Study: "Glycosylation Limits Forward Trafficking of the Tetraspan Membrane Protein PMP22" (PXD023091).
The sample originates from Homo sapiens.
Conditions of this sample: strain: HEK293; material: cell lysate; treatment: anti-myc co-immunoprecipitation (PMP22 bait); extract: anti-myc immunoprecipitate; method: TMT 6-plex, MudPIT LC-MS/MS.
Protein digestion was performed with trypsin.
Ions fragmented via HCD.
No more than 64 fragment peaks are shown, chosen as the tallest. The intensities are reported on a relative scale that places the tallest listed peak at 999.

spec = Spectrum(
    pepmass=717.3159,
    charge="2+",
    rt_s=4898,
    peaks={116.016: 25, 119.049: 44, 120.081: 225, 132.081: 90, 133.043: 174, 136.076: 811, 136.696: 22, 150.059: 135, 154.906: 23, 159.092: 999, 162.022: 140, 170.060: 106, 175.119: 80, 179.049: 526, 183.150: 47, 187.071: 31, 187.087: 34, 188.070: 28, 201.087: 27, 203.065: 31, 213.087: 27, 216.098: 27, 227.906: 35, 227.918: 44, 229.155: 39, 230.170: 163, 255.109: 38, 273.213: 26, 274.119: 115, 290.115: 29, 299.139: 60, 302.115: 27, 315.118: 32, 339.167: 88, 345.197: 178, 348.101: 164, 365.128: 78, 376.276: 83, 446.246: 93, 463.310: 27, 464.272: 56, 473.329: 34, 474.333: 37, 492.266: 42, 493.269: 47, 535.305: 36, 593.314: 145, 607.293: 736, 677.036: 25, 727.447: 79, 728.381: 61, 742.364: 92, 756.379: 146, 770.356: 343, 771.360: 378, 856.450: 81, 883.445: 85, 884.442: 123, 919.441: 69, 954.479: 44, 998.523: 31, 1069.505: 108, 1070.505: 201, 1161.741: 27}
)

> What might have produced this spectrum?
(tmt)-DFDYIADWC(cam) (0.99)

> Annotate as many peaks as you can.
120.08 Imm-F, 133.04 Imm-C(cam), 136.08 Imm-Y, 159.09 Imm-W, 179.05 y1+, 187.07 internal AD, 230.17 whole tag, 274.12 internal DW-CO, 302.12 internal DW, 345.20 b1+, 365.13 y2+, 464.27 a2+, 492.27 b2+, 607.29 b3+, 742.36 a4+, 770.36 b4+, 883.45 b5+, 954.48 b6+, 1069.51 b7+

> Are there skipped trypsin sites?
Missed sites: 0.

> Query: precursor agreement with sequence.
The computed m/z is 717.3159; the error is therefore 0.0 ppm.

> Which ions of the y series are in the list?
y1 and y2.